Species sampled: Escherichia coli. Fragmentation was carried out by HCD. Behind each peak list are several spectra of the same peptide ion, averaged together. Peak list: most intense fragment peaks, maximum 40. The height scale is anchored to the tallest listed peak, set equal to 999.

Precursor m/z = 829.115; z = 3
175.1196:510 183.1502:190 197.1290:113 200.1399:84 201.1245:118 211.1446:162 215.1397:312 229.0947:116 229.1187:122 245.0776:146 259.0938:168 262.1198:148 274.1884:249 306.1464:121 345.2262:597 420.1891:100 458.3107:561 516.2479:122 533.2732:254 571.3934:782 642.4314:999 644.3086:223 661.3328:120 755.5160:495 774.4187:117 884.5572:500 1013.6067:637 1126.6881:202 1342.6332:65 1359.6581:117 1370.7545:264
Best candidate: SAFNLGAINNLDELEELAILAVR - 99%
Modified residues: none | Bond coverage: 16 of 22
Peaks accounted for: 175.1196 y1+, 201.1245 internal LD-CO, 229.0947 internal NN, 229.1187 internal LD, 245.0776 internal DE, 259.0938 internal EE, 262.1198 internal FN, 274.1884 y2+, 306.1464 b3+, 345.2262 y3+, 420.1891 b4+, 458.3107 y4+, 516.2479 b5-NH3+, 533.2732 b5+, 571.3934 y5+, 642.4314 y6+, 644.3086 b7-NH3+, 661.3328 b7+, 755.5160 y7+, 774.4187 b8+, 884.5572 y8+, 1013.6067 y9+, 1126.6881 y10+, 1342.6332 b13-NH3+, 1359.6581 b13+, 1370.7545 y12+